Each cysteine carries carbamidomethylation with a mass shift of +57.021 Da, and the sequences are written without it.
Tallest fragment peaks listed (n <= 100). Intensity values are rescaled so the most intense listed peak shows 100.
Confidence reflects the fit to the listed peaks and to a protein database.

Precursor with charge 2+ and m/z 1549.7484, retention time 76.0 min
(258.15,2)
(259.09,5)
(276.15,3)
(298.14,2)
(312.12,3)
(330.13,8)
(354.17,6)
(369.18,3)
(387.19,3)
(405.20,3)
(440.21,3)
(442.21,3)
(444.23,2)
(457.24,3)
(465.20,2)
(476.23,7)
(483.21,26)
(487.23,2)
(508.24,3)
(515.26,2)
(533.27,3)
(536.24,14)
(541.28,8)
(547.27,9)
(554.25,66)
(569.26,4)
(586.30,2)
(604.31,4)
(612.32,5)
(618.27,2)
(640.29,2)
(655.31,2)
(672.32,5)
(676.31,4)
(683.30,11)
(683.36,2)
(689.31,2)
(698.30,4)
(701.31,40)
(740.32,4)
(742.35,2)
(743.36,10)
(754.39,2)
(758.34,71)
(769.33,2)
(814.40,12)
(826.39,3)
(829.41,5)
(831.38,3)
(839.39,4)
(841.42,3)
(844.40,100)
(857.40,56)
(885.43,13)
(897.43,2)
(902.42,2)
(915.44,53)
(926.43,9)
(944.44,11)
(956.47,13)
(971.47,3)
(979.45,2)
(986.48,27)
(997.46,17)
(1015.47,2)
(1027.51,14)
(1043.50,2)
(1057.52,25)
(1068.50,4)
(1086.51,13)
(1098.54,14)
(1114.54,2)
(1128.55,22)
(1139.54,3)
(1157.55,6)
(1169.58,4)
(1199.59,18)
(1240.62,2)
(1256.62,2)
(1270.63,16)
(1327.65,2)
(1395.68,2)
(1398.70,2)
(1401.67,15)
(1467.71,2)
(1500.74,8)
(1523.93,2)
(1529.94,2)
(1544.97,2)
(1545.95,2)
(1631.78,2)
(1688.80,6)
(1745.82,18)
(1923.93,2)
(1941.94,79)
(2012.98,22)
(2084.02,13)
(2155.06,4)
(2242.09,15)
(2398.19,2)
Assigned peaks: {"276.15": "y2", "405.20": "y3", "476.23": "y4", "547.27": "y5", "676.31": "y6", "844.40": "y8", "915.44": "y9", "986.48": "y10", "1057.52": "y11", "1128.55": "y12", "1199.59": "y13", "1270.63": "y14", "1401.67": "y15", "1500.74": "y16", "1631.78": "y17", "1688.80": "y18", "1745.82": "y19", "1941.94": "y21", "971.47": "y21^2+", "2012.98": "y22", "2084.02": "y23", "2155.06": "y24", "2242.09": "y25", "2398.19": "y27", "354.17": "b3", "483.21": "b4", "554.25": "b5", "701.31": "b6", "758.34": "b7", "857.40": "b8", "944.44": "b9", "1015.47": "b10", "1086.51": "b11", "1157.55": "b12", "1467.71": "b16", "258.15": "y2-H2O", "387.19": "y3-H2O", "826.39": "y8-H2O", "897.43": "y9-H2O", "1923.93": "y21-H2O", "465.20": "b4-H2O", "536.24": "b5-H2O", "683.30": "b6-H2O", "740.32": "b7-H2O", "839.39": "b8-H2O", "926.43": "b9-H2O", "997.46": "b10-H2O", "1068.50": "b11-H2O", "1139.54": "b12-H2O", "829.41": "a8", "259.09": "int(EE)", "298.14": "int(PAE)", "312.12": "int(EEA-H2O)", "330.13": "int(EEA)", "369.18": "int(APAE)", "440.21": "int(PAEAA)", "442.21": "int(PVGGM)", "541.28": "int(PVGGMV)", "569.26": "int(PAEAAE)"}
Peptide call: [Gln->pyro-Glu]-QIEEAFGVSAAAPVGGMVMAAAAAAPAEAAEEK
Reliability: near certain
Lower-ranked matches: n/a
Formula: C134H212N34O46S2
Theoretical neutral mass: 3097.4736 Da
Explained intensity: 85%
Cleavages seen: 27 of 32
Protein's organism: Synechocystis sp.
Measured neutral mass: 3097.482 Da

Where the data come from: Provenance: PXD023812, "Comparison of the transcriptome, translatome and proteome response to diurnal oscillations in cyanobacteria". The sample was taken from Synechocystis sp. PCC 6803 substr. GT-I. The study asks why oscillating transcription under day-night cycles does not translate into oscillating protein levels in cyanobacteria. Synechocystis sp. PCC 6803 was grown in a turbidostat photobioreactor under an artificial sinusoidal day-night light regime and sampled at five diurnal time points in duplicate. The runs are the shotgun proteomics layer of a transcriptome, translatome and proteome comparison. For digestion, trypsin was used. How were the spectra acquired? On Q Exactive HF, using HCD.